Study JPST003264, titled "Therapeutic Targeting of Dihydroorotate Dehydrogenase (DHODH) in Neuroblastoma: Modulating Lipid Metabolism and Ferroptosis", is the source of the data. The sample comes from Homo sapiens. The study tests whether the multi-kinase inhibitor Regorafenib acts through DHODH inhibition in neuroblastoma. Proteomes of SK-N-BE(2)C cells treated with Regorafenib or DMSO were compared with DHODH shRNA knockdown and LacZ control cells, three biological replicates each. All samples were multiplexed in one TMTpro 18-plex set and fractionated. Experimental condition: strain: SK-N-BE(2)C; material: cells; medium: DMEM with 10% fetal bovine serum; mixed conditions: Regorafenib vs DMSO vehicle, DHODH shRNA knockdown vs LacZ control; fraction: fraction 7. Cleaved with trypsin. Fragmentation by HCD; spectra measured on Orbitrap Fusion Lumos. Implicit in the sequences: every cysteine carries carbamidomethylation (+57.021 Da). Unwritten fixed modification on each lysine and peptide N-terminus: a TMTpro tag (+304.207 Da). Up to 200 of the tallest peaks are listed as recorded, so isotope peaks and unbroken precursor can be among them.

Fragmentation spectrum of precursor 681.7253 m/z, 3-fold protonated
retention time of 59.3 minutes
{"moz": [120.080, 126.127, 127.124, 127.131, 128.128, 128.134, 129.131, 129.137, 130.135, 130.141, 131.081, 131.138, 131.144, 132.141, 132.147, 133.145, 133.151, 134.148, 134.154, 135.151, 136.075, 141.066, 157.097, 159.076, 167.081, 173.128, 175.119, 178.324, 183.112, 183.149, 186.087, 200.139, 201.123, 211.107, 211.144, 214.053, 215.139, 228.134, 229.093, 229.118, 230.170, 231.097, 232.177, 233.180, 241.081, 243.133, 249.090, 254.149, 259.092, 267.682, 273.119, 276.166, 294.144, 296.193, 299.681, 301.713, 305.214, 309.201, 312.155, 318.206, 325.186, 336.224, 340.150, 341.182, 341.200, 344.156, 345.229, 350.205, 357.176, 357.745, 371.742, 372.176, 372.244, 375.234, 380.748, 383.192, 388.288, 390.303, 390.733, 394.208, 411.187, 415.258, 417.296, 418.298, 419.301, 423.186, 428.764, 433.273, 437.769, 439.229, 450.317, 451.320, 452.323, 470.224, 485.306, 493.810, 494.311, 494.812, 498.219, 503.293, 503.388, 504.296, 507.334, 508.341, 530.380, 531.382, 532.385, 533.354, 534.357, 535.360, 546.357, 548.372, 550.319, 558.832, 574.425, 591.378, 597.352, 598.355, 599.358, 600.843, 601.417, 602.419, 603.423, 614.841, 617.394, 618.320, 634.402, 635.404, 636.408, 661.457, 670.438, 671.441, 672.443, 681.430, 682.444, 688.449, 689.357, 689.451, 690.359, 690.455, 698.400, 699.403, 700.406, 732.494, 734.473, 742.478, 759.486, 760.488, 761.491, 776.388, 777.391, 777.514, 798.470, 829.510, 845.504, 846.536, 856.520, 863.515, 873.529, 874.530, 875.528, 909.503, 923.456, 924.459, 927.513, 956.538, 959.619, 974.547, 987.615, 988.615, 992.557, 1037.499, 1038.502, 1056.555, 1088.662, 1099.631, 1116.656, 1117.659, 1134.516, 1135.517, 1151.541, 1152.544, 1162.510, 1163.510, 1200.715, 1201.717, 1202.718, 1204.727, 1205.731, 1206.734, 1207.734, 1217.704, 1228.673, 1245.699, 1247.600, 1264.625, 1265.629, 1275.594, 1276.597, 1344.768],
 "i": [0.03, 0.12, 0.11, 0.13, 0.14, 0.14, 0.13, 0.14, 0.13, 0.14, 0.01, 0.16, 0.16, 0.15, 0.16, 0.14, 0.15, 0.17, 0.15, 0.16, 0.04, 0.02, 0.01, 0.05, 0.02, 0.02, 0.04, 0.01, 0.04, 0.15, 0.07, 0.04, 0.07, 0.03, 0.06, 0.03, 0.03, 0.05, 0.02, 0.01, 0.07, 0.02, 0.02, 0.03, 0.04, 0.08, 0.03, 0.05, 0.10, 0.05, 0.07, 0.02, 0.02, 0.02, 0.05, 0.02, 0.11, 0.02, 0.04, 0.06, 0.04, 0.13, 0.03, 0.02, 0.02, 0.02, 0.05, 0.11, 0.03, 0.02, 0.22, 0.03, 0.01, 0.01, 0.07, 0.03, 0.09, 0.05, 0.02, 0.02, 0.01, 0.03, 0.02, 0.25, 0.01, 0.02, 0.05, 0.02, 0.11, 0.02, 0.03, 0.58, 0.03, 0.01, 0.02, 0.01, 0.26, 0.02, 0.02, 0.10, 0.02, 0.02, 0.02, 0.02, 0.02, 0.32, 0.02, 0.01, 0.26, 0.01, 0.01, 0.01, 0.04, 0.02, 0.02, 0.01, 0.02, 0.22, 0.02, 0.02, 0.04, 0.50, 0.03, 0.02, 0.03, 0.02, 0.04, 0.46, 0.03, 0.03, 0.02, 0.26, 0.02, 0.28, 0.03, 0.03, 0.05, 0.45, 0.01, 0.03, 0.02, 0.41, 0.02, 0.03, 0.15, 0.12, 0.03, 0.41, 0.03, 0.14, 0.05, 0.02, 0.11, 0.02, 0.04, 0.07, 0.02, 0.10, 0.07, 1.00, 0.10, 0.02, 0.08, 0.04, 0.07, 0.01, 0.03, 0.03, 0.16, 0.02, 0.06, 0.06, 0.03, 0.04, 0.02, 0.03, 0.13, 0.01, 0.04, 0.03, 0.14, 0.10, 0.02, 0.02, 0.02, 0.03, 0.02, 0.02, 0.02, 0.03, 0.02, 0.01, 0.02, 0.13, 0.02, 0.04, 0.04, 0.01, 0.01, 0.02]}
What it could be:
- LLASANLEEVTM[+15.9949]K (99%)
Mods: oxidation on M12 | Chemical formula: C77[13C]14H157N17[15N]4O28S | Theoretical neutral mass: 2042.1579 Da | Explained intensity: 72% | Bonds covered: 12 of 12 | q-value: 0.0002 | Protein's organism: Homo sapiens | Neutral mass: 2042.154 Da | Residues the ladder does not order: none
Annotation: 126.13 reporter, 127.12 reporter, 127.13 reporter, 128.13 reporter, 128.13 reporter, 129.13 reporter, 129.14 reporter, 130.14 reporter, 130.14 reporter, 131.08 int. AS-CO, 131.14 reporter, 131.14 reporter, 132.14 reporter, 132.15 reporter, 133.15 reporter, 133.15 reporter, 134.15 reporter, 134.15 reporter, 135.15 reporter, 141.07 int. AS-H2O, 159.08 int. AS, 173.13 int. VT-CO, 183.11 int. VT-H2O, 186.09 int. AN, 200.14 int. NL-CO, 201.12 int. VT, 211.11 int. EV-H2O, 215.14 int. LE-CO, 228.13 int. NL, 229.12 int. EV, 231.10 int. EE-CO, 241.08 int. EE-H2O, 243.13 int. LE, 249.09 int. TM[+15.9949], 259.09 int. EE, 267.68 y2-CH4SO 2+, 273.12 int. SAN, 299.68 y2 2+, 305.21 intact tag, 318.21 y3-CH4SO 2+, 341.20 y3-H2O 2+, 344.16 int. ASAN, 350.21 y3 2+, 357.18 int. NLE, 372.18 int. LEE, 390.30 a1, 390.73 y4-H2O 2+, 418.30 b1, 419.30 b1 13C, 451.32 y1, 452.32 y1 13C, 503.39 a2, 531.38 b2, 532.39 b2 13C, 534.36 y2-CH4SO, 535.36 y2-CH4SO 13C, 574.43 a3, 598.36 y2, 599.36 y2 13C, 602.42 b3, 603.42 b3 13C, 635.40 y3-CH4SO, 636.41 y3-CH4SO 13C, 661.46 a4, 671.44 b4-H2O, 672.44 b4-H2O 13C, 689.45 b4, 690.46 b4 13C, 699.40 y3, 700.41 y3 13C, 732.49 a5, 734.47 y4-CH4SO, 742.48 b5-H2O, 760.49 b5, 761.49 b5 13C, 798.47 y4, 846.54 a6, 856.52 b6-H2O, 863.52 y5-CH4SO, 874.53 b6, 875.53 b6 13C, 909.50 y5-H2O, 927.51 y5, 959.62 a7, 987.62 b7, 988.62 b7 13C, 992.56 y6-CH4SO, 1056.56 y6, 1088.66 a8, 1099.63 b8-NH3, 1116.66 b8, 1117.66 b8 13C, 1217.70 a9, 1228.67 b9-NH3, 1245.70 b9, 1344.77 b10